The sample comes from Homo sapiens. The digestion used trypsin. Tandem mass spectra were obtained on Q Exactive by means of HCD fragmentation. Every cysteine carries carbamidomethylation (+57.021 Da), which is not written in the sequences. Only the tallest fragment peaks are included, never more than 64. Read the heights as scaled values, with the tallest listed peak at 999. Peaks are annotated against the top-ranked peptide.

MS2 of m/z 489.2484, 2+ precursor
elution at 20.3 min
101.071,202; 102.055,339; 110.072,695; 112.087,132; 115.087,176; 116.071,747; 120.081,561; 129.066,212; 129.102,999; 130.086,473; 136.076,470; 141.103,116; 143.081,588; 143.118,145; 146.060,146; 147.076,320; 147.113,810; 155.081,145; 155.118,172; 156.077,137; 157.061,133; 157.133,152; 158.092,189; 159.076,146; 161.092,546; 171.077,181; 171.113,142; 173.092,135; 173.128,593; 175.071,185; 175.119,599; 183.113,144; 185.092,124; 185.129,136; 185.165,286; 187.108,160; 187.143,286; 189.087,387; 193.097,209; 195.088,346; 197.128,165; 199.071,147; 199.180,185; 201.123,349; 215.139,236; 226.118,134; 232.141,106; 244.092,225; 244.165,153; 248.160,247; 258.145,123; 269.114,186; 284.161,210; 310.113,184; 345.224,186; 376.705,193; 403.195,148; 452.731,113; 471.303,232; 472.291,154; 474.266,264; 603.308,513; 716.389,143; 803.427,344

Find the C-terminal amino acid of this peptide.
R (arginine).

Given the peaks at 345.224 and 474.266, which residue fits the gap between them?
The peaks are 129.042 apart, matching glutamate (E) with residue mass 129.043.

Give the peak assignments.
175.119: y(1) | 345.224: y(3) | 474.266: y(4) | 603.308: y(5) | 716.389: y(6) | 803.427: y(7) | 175.071: b(2) | 158.092: y(1)-17 | 157.061: b(2)-18 | 244.092: b(3)-18 | 147.076: a(2) | 102.055: Imm-E | 112.087: Imm-R-17

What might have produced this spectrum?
{"SSSIEEGLR": 0.99}

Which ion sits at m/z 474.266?
Ion: y(4). m/z: 474.266. Corresponds to the last 4 residues (EGLR), charge 1+.

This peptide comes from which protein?
E3 ubiquitin-protein ligase RING1 (RING1, Q06587), residues 138 to 146.